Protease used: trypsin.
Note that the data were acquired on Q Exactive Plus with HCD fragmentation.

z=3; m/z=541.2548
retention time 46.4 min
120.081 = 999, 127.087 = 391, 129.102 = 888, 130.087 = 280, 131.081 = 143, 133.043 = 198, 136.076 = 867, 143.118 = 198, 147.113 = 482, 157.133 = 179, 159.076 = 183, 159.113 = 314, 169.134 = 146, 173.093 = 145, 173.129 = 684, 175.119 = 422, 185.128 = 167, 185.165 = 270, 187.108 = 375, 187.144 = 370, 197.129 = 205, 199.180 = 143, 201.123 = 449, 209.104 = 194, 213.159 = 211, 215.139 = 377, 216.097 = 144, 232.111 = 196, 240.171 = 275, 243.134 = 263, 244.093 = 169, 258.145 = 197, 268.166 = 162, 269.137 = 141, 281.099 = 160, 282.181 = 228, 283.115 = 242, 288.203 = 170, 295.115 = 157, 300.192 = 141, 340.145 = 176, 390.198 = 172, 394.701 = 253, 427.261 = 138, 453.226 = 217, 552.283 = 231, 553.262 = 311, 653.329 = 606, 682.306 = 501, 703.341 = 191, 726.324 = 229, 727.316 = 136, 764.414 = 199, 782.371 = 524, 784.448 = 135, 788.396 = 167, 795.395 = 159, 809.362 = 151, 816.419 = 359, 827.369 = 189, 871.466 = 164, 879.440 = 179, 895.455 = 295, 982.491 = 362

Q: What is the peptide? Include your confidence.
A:
- HAMLTGDTLEYNEK (confidence 0.99)

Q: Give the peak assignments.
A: 129.102: y(1)-H2O, 130.087: y(1)-NH3, 136.076: immonium Y, 147.113: y(1), 209.104: b(2), 258.145: y(2)-H2O, 340.145: b(3), 390.198: y(3), 453.226: b(4), 553.262: y(4), 682.306: y(5), 726.324: b(7), 795.395: y(6), 809.362: b(8)-H2O, 827.369: b(8)

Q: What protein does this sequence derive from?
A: HMG (High mobility group) box-containing protein (GL50803_003349, A8BDD1, Giardia intestinalis), residues 120 to 133.

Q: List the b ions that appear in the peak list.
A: b2, b3, b4, b7 and b8.